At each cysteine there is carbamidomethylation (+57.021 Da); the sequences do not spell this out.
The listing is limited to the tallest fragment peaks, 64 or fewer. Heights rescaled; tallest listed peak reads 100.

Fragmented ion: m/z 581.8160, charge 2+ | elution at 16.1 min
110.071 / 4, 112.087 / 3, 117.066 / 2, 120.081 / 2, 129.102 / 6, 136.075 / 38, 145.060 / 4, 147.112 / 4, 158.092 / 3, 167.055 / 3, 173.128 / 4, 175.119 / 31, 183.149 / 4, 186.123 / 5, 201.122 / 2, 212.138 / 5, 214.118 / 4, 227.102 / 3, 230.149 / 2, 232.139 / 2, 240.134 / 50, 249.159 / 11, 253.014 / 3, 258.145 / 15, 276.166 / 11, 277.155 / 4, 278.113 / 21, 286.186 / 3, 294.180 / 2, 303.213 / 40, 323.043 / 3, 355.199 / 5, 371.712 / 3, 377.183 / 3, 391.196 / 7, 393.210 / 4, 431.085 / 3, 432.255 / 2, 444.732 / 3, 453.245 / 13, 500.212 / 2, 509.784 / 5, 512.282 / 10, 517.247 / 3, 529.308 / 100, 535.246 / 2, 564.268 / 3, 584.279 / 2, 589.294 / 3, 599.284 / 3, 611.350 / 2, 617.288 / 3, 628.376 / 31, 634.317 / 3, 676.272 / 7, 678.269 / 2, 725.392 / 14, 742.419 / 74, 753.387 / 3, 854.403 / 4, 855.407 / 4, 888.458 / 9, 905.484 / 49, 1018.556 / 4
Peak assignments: y1 = 175.12; y2 = 303.21; y3 = 432.26; y4 = 529.31; y5 = 628.38; y6 = 742.42; y6^2 = 371.71; y7 = 905.48; y7^2 = 453.25; y8 = 1018.56; y8^2 = 509.78; b2 = 145.06; b3 = 258.15; b5 = 535.25; b6 = 634.32; y1-NH3 = 158.09; y2-NH3 = 286.19; y4-NH3 = 512.28; y5-NH3 = 611.35; y6-NH3 = 725.39; y7-NH3 = 888.46; y7-NH3^2 = 444.73; b3-H2O = 240.13; b6-NH3 = 617.29; a2 = 117.07; a3 = 230.15; internal SL-CO = 173.13; internal NV-CO = 186.12; internal SL = 201.12; internal NV = 214.12; internal PE = 227.10; internal LY-CO = 249.16; internal LY = 277.16; internal YN = 278.11; internal PEK = 355.20; internal YNV = 377.18; internal LYN = 391.20; immonium R-NH3 = 112.09; immonium Y = 136.08
Top hit: GSLYNVPEKR
Confidence: 99%
Mods: none
Elemental formula: C51H83N15O16
Calculated monoisotopic mass: 1161.6142 Da
Share of listed intensity explained: 86%
Backbone bonds with an ion: 8 of 9
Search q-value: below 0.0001
Measured neutral mass: 1161.617 Da

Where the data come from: Digestion enzyme: trypsin. Instrument and fragmentation method: Q Exactive, HCD.